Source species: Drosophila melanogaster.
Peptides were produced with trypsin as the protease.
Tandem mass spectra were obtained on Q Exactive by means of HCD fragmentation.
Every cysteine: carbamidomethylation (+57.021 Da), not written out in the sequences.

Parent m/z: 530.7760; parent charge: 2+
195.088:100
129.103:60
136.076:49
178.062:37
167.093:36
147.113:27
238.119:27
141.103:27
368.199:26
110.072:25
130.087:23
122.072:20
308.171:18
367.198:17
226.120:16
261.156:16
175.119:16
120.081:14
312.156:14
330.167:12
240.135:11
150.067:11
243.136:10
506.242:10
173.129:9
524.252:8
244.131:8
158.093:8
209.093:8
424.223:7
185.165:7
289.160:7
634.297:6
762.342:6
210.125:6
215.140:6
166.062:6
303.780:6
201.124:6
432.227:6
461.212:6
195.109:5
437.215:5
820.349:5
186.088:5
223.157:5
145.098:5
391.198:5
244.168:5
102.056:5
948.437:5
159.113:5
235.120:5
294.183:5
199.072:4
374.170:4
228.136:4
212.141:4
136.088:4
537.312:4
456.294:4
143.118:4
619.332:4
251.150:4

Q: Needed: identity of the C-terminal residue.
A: Lysine, i.e. K.

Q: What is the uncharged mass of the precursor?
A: 1059.537 Da. Working: subtract the proton mass 1.00728 from the m/z, then multiply by 2.

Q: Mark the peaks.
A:
- 195.088: b2
- 129.103: y1-H2O
- 136.076: imm Y
- 167.093: a2
- 147.113: y1
- 110.072: imm H
- 130.087: y1-NH3
- 308.171: b3
- 261.156: y2
- 312.156: int IES-H2O
- 330.167: int IES
- 243.136: int IE
- 506.242: b5-H2O
- 173.129: int SL-CO
- 524.252: b5
- 244.131: y2-NH3
- 424.223: y3
- 215.140: int IE-CO
- 201.124: int SL
- 437.215: b4
- 223.157: int HI-CO
- 391.198: int LYN
- 102.056: imm E
- 537.312: y4
- 619.332: b6-H2O
- 251.150: int HI

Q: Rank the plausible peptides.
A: GHIESLYNK, very strong

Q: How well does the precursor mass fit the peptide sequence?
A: We calculate m/z 530.7747, so the error is +2.4 ppm.

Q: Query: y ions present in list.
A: y1, y2, y3 and y4.

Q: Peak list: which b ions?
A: b2, b3, b4 and b5.

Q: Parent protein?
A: RH21839p (CG41623-RA, D2NUK7), residues 55 to 63; it is shared, with other genes numbering 1.